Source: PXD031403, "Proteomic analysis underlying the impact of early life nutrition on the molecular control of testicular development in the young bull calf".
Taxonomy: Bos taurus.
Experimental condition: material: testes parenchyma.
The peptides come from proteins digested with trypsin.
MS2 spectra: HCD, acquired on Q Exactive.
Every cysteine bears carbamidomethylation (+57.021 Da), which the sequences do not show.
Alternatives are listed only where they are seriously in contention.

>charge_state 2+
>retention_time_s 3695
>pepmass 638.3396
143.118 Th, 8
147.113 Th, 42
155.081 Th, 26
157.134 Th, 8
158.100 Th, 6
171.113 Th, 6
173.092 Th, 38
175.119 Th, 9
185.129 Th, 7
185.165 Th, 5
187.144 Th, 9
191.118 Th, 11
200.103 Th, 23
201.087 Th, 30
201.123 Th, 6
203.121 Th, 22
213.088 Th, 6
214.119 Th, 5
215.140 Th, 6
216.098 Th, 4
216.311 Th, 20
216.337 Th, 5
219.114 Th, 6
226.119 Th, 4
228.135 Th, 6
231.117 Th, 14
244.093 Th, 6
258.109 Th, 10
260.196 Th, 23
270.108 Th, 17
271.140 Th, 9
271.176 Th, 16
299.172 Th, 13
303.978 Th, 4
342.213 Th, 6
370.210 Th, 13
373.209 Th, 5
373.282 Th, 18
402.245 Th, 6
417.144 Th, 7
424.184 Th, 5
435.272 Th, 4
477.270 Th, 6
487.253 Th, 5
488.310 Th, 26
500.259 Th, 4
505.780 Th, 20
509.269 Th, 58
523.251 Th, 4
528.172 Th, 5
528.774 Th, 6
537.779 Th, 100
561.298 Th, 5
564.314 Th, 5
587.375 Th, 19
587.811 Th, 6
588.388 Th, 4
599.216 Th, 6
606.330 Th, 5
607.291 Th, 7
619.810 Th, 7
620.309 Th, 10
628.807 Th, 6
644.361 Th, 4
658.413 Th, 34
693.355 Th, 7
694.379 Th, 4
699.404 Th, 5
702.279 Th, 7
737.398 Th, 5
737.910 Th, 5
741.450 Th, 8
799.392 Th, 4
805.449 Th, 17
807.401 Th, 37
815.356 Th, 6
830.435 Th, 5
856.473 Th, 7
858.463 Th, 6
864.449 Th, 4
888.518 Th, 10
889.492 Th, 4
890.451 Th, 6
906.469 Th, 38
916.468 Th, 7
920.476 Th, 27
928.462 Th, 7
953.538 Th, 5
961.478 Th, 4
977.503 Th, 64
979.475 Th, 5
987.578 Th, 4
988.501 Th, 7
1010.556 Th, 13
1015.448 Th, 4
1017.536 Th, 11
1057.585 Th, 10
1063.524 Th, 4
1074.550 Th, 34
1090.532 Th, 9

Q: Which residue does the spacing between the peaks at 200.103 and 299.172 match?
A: Observed difference: 99.069. Matching residue: valine (V). Residue mass: 99.068.

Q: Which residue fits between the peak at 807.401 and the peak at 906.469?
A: The distance between the peaks is 99.068, which fits the residue mass of valine (V), 99.068.

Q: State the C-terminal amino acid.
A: It is arginine (R).

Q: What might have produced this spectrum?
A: {"AGAVAVNEEFLR": "99%"}

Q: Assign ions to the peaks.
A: y1 (175.119); b3 (200.103); y2-NH3 (271.176); b4 (299.172); a5 (342.213); b5 (370.210); y3 (435.272); y4 (564.314); y5 (693.355); y6 (807.401); y7 (906.469); y8 (977.503)

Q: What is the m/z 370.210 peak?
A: Assignment for m/z 370.210: b5, i.e. the first 5 residues (AGAVA), charge 1+.